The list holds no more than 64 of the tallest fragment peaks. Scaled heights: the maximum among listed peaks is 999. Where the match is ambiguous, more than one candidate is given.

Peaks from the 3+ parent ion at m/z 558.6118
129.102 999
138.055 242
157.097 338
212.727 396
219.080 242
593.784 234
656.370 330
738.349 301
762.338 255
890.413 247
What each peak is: {"762.338": "y7+", "890.413": "y9+ +GA", "656.370": "b6+", "129.102": "y1-H2O+"}
Top candidate: VRDLTAQGANDSNNAK (prob. 60%); else something else (prob. 40%)
Precursor neutral mass: 1672.814 Da

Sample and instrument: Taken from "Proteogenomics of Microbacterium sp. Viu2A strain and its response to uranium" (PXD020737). Derived from Microbacterium sp. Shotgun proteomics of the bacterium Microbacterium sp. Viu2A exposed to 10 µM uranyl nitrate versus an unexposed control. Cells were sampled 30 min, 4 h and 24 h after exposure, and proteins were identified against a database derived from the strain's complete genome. Recorded for this sample: strain: Viu2A. The enzyme used for digestion was trypsin. The mass spectrometer used for acquisition was Q Exactive HF.